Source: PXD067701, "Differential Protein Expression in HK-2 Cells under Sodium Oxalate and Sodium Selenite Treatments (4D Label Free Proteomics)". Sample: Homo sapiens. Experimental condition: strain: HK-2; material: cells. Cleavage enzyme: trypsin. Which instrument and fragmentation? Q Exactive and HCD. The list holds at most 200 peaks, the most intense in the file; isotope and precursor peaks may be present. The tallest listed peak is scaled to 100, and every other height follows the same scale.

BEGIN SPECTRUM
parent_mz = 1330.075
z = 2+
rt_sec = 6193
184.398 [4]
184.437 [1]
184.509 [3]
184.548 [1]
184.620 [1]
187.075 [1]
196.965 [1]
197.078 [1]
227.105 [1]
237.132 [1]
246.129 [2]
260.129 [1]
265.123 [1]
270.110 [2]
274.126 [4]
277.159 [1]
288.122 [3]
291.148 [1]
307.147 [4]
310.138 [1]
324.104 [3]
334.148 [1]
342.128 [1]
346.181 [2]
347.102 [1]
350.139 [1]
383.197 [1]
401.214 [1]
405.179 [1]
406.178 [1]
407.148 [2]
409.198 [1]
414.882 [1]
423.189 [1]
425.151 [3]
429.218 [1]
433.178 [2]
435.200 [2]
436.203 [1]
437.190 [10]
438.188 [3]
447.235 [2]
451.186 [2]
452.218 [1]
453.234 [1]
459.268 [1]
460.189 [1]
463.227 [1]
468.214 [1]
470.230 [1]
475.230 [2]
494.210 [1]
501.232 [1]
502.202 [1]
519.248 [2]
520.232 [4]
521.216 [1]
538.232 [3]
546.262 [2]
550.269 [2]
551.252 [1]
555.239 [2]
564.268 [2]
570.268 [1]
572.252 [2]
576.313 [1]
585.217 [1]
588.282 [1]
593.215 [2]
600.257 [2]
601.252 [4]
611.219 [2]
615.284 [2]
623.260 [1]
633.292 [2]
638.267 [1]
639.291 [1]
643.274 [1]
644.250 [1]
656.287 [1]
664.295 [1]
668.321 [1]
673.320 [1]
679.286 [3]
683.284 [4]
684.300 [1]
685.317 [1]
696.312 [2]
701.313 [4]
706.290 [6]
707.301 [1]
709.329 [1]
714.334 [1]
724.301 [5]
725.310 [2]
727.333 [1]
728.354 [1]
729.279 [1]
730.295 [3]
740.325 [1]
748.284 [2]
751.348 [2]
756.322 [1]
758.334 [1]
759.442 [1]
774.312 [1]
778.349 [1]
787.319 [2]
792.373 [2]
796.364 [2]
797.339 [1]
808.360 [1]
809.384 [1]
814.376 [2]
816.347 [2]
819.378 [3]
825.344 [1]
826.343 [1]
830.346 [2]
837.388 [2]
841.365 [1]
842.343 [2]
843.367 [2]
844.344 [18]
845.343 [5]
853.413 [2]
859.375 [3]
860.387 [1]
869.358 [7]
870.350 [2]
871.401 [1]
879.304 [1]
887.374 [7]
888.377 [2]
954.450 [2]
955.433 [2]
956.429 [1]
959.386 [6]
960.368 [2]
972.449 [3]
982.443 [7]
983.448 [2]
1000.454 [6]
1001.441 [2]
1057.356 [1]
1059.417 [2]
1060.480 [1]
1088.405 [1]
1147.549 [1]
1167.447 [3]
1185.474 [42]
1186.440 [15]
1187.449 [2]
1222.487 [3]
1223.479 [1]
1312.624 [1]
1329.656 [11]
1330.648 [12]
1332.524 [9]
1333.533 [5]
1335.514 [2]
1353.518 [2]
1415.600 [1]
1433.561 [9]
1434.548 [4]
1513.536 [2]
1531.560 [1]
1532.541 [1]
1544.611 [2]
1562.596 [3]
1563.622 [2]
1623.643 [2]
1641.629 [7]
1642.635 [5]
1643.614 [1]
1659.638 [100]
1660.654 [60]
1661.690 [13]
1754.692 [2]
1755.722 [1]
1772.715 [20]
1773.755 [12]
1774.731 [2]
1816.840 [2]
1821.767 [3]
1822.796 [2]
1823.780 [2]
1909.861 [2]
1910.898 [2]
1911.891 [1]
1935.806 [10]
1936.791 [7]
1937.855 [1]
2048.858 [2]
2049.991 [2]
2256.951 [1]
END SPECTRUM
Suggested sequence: GETYC[Carbamidomethyl]LYLPETFPEDGGEYMC[Carbamidomethyl]K
Conf.: 0.99
PTMs: carbamidomethylation on C5 and carbamidomethylation on C21 | Calculated mass: 2658.0964 Da | Intensity explained: 33% | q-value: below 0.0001 | Protein: Nexilin (NEXN, Q0ZGT2) | Location: 634-655 | Residues the ladder does not order: G1-E2, C21-K22
Ion assignments: 1185.474 is y10, 844.344 is y7, 437.190 is internal YC[Carbamidomethyl]L, 1935.806 is y16, 1433.561 is y12, 1332.524 is y11, 869.358 is b7-18, 887.374 is b7, 982.443 is b8-18, 959.386 is y8, 1000.454 is b8, 706.290 is b6-18, 724.301 is b6, 845.343 is y7 iso1, 1333.533 is y11 iso1, 307.147 is y2, 601.252 is y4, 274.126 is internal C[Carbamidomethyl]L, 438.188 is y3, 1562.596 is y13, 859.375 is a7, 1167.447 is y10-18, 425.151 is internal TYC[Carbamidomethyl], 324.104 is internal YC[Carbamidomethyl], 288.122 is b3, 730.295 is y5, 433.178 is b4-18, 696.312 is a6, 600.257 is internal YC[Carbamidomethyl]LY, 787.319 is y6, 451.186 is b4, 983.448 is b8-18 iso1, 270.110 is b3-18, 346.181 is internal TFP, 888.377 is b7 iso1, 246.129 is internal C[Carbamidomethyl]L-28, 830.346 is y14^2, 593.215 is b5-18, 611.219 is b5, 1544.611 is y13-18, 725.310 is b6 iso1, 1415.600 is y12-18, 1755.722 is y15-17, 585.217 is internal PEDGGE, 277.159 is internal LY, 265.123 is internal TY, 1088.405 is y9, 860.387 is a7 iso1, 187.075 is b2, 227.105 is internal PE, 350.139 is internal GEY, 423.189 is a4, 260.129 is a3